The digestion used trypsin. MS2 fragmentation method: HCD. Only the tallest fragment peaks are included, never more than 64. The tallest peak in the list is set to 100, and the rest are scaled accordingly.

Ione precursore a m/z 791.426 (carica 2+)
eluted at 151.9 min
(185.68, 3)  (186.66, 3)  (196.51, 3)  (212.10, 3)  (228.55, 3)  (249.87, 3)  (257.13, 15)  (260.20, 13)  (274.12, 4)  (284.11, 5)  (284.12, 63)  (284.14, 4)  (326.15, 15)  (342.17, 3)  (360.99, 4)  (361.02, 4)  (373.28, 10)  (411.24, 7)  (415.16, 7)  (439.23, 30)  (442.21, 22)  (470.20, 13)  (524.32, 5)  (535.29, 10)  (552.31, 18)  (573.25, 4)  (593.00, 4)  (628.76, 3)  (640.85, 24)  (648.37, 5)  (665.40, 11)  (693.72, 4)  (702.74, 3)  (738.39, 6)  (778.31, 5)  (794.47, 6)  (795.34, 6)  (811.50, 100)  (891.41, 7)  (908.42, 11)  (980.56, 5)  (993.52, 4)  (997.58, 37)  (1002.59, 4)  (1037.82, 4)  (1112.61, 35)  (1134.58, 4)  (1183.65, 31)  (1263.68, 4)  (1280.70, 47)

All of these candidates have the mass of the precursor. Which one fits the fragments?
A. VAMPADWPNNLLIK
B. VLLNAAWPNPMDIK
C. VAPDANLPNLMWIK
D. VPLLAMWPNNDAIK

Candidate A. Totals of matched b and y ions: 8 for A, 1 for B, 1 for C and 1 for D.

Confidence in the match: 99%
Peak labels:
ion	m/z
y2	260.20
y3	373.28
y7	811.50
y8	997.58
y9	1112.61
y10	1183.65
y11	1280.70
y11++	640.85
y7-NH3	794.47
y8-NH3	980.56
y11-NH3	1263.68
b3-H2O	284.14
internal-PN	212.10
internal-PAD	284.12
internal-PNN	326.15
internal-NNL	342.17
internal-MPAD	415.16
internal-PNNL	439.23
internal-PADW	470.20
internal-PNNLL	552.31
internal-PNNLLI	665.40